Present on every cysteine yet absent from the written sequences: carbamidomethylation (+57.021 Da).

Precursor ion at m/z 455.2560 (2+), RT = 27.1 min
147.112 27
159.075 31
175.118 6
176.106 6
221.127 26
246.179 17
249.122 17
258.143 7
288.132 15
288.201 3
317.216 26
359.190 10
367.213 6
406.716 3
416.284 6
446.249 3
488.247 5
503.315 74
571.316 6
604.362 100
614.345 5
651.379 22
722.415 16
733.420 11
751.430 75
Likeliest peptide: GTFTSVAVK - 0.99
Modified residues: none; Precursor error: +0.8 ppm; Share of listed intensity explained: 86%; Cleavages seen: 7 of 8; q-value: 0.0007; Precursor neutral mass: 908.497 Da; Order not shown by the fragments: G1-T2
Interpreted peaks: 147.112 (y1), 159.075 (b2), 221.127 (internal TF-CO), 246.179 (y2), 249.122 (internal TF), 258.143 (internal SVA), 288.132 (b3-H2O), 317.216 (y3), 359.190 (internal TSVA), 367.213 (y7-H2O^2), 416.284 (y4), 446.249 (prec-H2O^2), 503.315 (y5), 604.362 (y6), 733.420 (y7-H2O), 751.430 (y7)

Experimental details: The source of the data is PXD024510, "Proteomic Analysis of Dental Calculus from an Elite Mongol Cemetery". Sample conditions: organism: Homo sapiens; material: dental calculus (archaeological); extract: SP3 protein extraction, trypsin digest. Enzymatic digestion was performed using trypsin. The spectra were recorded on Q Exactive.